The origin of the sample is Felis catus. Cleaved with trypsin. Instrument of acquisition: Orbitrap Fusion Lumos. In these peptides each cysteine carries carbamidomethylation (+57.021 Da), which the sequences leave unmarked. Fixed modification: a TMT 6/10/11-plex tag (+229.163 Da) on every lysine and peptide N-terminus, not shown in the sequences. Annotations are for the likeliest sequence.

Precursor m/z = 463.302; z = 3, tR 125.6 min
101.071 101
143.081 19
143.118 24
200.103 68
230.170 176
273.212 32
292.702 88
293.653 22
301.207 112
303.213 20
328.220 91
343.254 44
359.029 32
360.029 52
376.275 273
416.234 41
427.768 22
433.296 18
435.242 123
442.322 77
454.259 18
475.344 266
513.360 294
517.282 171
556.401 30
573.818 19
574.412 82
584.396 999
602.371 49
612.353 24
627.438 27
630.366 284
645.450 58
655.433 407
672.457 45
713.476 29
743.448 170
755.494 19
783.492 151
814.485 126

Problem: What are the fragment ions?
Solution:
| m/z | ion |
|---|---|
| 376.275 | y1 +K |
| 475.344 | y2 +V |
| 574.412 | y3 +V |
| 645.450 | y4 +A |
| 301.207 | b1 +A |
| 416.234 | b2 +D |
| 517.282 | b3 +T |
| 630.366 | b4 +L |
| 743.448 | b5 +L |
| 814.485 | b6 +A |
| 556.401 | y3-H2O |
| 627.438 | y4-H2O |
| 612.353 | b4-H2O |
| 273.212 | a1 |
| 602.371 | a4 |
| 328.220 | int(TLL) |
| 230.170 | intact tag |

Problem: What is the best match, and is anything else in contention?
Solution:
- ADTLLAVVK	0.99